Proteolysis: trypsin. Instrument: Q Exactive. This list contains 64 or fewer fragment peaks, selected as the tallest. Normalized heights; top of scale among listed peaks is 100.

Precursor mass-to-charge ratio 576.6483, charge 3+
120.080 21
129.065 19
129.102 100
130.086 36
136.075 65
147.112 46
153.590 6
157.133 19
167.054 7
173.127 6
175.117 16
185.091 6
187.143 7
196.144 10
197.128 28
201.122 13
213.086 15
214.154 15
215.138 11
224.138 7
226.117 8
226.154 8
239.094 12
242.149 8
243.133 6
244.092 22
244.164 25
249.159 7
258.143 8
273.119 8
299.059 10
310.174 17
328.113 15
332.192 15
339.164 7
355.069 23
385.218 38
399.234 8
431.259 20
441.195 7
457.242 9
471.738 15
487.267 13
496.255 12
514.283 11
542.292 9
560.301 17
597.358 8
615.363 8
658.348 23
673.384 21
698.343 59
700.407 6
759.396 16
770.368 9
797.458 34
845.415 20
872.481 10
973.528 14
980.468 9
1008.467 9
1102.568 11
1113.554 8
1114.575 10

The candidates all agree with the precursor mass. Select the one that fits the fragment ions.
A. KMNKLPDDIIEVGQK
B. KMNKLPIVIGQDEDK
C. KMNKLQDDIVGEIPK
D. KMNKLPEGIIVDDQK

Choice A, KMNKLPDDIIEVGQK.

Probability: 0.99
Ion assignments: 129.102 y1-H2O, 130.086 y1-NH3, 147.112 y1, 243.133 b4-NH3++, 258.143 y2-NH3, 332.192 y3, 431.259 y4, 471.738 b8++, 542.292 y5-H2O, 560.301 y5, 597.358 b5-H2O, 615.363 b5, 673.384 y6